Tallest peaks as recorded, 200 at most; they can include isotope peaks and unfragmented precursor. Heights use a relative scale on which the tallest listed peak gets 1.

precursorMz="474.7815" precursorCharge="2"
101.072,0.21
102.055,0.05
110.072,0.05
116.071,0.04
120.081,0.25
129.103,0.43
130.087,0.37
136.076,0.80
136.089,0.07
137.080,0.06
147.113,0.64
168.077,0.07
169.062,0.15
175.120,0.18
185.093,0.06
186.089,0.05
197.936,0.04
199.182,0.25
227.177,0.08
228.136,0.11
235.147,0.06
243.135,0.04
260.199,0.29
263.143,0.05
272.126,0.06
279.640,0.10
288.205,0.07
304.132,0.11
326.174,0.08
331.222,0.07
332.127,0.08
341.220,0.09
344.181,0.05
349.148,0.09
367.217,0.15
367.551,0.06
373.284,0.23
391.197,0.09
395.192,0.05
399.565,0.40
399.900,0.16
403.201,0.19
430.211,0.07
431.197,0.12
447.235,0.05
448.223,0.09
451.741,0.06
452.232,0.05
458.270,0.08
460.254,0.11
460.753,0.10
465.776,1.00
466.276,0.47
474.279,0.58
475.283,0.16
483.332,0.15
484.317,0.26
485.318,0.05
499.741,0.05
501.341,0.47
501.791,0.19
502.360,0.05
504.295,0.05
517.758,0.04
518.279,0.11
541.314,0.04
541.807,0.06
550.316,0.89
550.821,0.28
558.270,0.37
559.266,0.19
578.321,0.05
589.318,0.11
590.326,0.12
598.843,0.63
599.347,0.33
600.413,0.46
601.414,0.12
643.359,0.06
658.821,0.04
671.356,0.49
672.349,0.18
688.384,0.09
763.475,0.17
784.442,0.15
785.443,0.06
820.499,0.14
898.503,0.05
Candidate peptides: {"QGYVQLIK": 0.99}
PTMs: none; Elemental formula: C44H73N11O12; Monoisotopic mass: 947.5440 Da; Mass error: +4.7 ppm; Matched intensity: 55%; Observed mass: 947.548 Da
Peak annotations:
ion	m/z
a1	101.072
y1-H2O	129.103
y1-NH3	130.087
immonium Y	136.076
immonium Y isotope	137.080
y1	147.113
b2-H2O	168.077
b2-NH3	169.062
b2	186.089
internal LI-CO	199.182
internal LI	227.177
internal VQ	228.136
internal YV-CO	235.147
y2	260.199
internal YV	263.143
b3-NH3	332.127
internal VQL	341.220
y3	373.284
internal YVQ	391.197
b4-H2O	430.211
b4-NH3	431.197
b4	448.223
prec-H2O^2+	465.776
prec-H2O^2+ isotope	466.276
y4-H2O	483.332
y4-NH3	484.317
y4-NH3 isotope	485.318
y4	501.341
b5-H2O	558.270
y5	600.413
y5 isotope	601.414
b6-H2O	671.356
y6	763.475
b7-H2O	784.442
b7-H2O isotope	785.443
y7	820.499

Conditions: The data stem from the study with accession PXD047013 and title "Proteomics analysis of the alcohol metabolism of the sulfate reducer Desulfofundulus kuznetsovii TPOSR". The sample was prepared from Desulfofundulus sp. TPOSR. Proteins were subjected to digestion with trypsin. Fragmentation by HCD; spectra measured on Orbitrap Exploris 480.